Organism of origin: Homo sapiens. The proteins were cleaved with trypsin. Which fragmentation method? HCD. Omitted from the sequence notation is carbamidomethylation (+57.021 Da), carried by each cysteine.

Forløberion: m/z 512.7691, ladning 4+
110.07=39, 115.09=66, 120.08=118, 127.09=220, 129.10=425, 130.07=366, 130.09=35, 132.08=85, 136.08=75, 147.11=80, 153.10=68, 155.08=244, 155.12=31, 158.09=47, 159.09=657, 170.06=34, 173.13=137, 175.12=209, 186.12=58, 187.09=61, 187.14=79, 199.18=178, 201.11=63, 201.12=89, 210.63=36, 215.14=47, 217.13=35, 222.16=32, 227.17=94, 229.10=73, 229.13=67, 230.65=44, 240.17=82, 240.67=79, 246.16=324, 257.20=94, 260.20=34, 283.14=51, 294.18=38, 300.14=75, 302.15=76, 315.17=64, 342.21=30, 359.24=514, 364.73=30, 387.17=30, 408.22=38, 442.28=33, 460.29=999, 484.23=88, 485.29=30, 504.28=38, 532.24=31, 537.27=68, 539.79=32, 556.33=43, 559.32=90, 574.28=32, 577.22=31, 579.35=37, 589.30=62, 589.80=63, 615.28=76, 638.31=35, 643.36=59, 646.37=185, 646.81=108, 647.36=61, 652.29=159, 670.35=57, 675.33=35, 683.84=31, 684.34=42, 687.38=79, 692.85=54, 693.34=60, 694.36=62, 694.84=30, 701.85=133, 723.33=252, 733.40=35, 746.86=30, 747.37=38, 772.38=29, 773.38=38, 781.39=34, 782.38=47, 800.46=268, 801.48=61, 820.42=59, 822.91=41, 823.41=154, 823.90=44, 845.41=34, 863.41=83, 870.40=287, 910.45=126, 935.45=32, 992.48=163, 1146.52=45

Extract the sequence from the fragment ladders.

Precursor (4+) at m/z 512.7691: neutral mass 2047.047 Da.

Here is the y series, read from the C-terminus and starting from water plus a proton (19.018):
y1 175.12: +156.10 = R
y2 246.16: +71.04 = A
y3 359.24: +113.08 = L/I
y4 460.29: +101.05 = T
y5 646.37: +186.08 = W
y6 733.40: +87.03 = S
y7 820.42: +87.02 = S
y8 935.45: +115.03 = D
y9 992.48: +57.03 = G
From: last y ion; to: whole peptide (MH+); difference: 1055.57 = an unassigned stretch

b ladder, starting at 1.007 for a proton, read from the N-terminus:
b2 257.20: +256.19 = maybe K + K
b4 485.29: +228.09 = tentatively M + P, or N + N, order unknown
b5 556.33: +71.04 = A
b6 643.36: +87.03 = S

Across the two ladders, b 643.36 to the complement of y 992.48: 413.22 = an unassigned stretch

The steps fix <256.19><228.09>AS<413.22>GDSSWTLAR, where a mass stands for residues that they leave open. I and L are not distinguished.

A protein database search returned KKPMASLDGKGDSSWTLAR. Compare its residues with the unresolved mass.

256.19 = KK (calculated 256.190)
228.09 = PM (calculated 228.093)
413.22 = LDGK (calculated 413.227)
Calculated mass 2047.052 Da; observed 2047.047 Da.

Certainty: 99%
Fragment assignments: b2(2+) at 129.10, y1-NH3 at 158.09, Imm-W at 159.09, int SL-CO at 173.13, y1 at 175.12, int GK at 186.12, int TL-CO at 187.14, int PM-CO at 201.11, int SL at 201.12, int TL at 215.14, int PM at 229.10, y2-NH3 at 229.13, y4(2+) at 230.65, b2-NH3 at 240.17, y2 at 246.16, b2 at 257.20, int PMA at 300.14, y5-NH3(2+) at 315.17, y3-NH3 at 342.21, y3 at 359.24, int PMAS at 387.17, y4-H2O at 442.28, y4 at 460.29, b4 at 485.29, b5 at 556.33, y11(2+) at 589.30, y11(2+) 13C at 589.80, int PMASLD at 615.28, b6 at 643.36, y5 at 646.37, y12(2+) at 646.81, b14-H2O(2+) at 692.85, b14-NH3(2+) at 693.34, y13-NH3(2+) at 694.84, b14(2+) at 701.85, y6 at 733.40, y14(2+) at 746.86, y15(2+) at 782.38, y7 at 820.42, b16(2+) at 845.41, y8 at 935.45, y9 at 992.48